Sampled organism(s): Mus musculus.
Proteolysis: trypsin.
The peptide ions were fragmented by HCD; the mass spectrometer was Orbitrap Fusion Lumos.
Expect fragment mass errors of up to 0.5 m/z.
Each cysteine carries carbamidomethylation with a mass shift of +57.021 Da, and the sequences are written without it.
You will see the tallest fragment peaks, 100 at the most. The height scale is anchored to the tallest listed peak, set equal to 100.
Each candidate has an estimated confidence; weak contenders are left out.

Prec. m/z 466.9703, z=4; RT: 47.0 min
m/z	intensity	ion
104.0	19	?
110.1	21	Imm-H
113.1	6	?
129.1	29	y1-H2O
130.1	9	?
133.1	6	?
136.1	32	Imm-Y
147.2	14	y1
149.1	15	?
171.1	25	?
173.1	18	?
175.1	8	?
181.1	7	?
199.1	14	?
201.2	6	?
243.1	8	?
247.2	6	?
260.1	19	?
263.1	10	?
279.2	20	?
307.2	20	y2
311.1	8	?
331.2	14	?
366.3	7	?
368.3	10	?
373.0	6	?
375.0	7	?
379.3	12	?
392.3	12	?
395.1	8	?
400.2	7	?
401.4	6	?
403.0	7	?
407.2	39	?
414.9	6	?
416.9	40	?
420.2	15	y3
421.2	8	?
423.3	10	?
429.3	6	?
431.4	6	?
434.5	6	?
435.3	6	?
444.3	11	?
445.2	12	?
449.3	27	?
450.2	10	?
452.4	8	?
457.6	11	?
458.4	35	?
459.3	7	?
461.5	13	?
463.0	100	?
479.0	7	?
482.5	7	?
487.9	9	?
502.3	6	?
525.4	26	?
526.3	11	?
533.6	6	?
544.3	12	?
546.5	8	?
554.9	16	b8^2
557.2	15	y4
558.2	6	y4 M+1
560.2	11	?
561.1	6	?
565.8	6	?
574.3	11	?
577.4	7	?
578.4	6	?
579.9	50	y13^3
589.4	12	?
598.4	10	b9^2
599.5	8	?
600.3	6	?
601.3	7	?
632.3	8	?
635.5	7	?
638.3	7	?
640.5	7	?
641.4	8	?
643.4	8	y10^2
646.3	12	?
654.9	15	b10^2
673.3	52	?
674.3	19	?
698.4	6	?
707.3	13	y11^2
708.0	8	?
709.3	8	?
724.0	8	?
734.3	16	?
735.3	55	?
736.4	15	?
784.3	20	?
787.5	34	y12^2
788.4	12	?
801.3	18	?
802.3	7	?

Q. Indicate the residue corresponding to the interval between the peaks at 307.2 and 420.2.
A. The residue matching the gap of 113.0 is leucine or isoleucine (L/I), residue mass 113.1.

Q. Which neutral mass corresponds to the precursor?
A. 1863.852 Da; that is (m/z − 1.00728) times 4.

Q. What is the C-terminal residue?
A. Lysine, i.e. K.

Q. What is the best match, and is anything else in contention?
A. KYCQRPCDSLHLCK
Conf.: very strong, 99%

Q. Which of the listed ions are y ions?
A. y1, y2, y3, y4, y10, y11, y12 and y13.

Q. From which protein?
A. Zinc finger CCCH-type antiviral protein 1 (Zc3hav1, Q3UPF5), residues 76 to 89.

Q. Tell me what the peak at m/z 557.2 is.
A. m/z 557.2 = y4; the last 4 residues (HLCK), charge 1+.